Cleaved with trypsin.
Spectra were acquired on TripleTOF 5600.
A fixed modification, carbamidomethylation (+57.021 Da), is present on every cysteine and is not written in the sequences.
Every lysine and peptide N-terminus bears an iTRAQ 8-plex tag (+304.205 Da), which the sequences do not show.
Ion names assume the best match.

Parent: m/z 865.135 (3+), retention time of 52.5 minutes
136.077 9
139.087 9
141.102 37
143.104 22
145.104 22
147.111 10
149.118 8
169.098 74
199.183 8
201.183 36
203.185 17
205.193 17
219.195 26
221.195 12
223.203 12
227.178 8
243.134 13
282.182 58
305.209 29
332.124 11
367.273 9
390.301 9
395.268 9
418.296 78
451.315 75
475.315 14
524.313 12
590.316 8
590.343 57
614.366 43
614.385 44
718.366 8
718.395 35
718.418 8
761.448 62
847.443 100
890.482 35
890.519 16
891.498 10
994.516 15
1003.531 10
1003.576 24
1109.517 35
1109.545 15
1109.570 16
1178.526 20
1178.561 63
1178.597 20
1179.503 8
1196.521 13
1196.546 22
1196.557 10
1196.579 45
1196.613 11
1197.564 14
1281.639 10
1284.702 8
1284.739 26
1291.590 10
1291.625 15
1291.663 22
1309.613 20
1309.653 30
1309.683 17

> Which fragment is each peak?
451.315 [y1 +K] | 614.385 [y2 +Y] | 761.448 [y3 +F] | 890.482 [y4 +E] | 1003.576 [y5 +L] | 1284.739 [y8 +PAL] | 418.296 [b1 +I] | 475.315 [b2 +G] | 590.343 [b3 +D] | 718.395 [b4 +Q] | 847.443 [b5 +E] | 994.516 [b6 +F] | 1109.545 [b7 +D] | 1196.579 [b8 +S] | 1309.653 [b9 +L] | 1178.561 [b8-H2O] | 1291.663 [b9-H2O] | 390.301 [a1] | 141.102 [PA-CO internal] | 169.098 [PA internal] | 243.134 [LE internal] | 282.182 [LPA internal] | 136.077 [Y immonium]

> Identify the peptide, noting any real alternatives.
{"IGDQEFDSLPALLEFYK": 0.99}

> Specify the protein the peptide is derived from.
Adapter molecule crk (CRK, A0ABI8AMH7), residues 158 to 174.

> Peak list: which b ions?
b1, b2, b3, b4, b5, b6, b7, b8 and b9.